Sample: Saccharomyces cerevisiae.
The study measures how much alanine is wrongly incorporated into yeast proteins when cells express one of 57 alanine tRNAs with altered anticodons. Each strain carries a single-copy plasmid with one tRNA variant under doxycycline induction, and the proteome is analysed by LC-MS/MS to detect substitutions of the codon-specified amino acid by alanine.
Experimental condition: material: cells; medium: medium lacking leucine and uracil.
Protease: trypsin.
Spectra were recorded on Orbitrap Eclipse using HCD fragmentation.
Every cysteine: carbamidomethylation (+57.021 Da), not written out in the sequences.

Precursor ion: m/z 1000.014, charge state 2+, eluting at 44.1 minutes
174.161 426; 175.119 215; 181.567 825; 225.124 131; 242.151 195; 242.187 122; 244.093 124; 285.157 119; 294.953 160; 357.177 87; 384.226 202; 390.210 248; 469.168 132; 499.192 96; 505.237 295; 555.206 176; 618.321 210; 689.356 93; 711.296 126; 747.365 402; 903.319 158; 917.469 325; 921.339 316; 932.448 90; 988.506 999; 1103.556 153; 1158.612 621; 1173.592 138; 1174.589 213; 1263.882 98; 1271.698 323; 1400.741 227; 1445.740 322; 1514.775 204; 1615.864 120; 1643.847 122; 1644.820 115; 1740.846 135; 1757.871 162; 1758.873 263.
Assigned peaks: y1 +R (175.119); y3 +NT (390.210); y4 +D (505.237); y5 +I (618.321); y6 +E (747.365); y7 +K(ac) (917.469); y8 +A (988.506); y9 +K(ac) (1158.612); y10 +L (1271.698); y11 +E (1400.741); y12 +N (1514.775); y14 +NE (1757.871); b2 +LQ (242.151); y14-NH3 (1740.846); b2-NH3 (225.124); b6-NH3 (711.296); int NE (244.093); int NEL (357.177); y14 isotope (1758.873)
Peptide call: LQNENELK(ac)AK(ac)EIDNTR
Match confidence: 90%
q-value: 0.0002 | Taxon: Saccharomyces cerevisiae | Stretches of unproven order: L1-Q2, N3-E4, N14-T15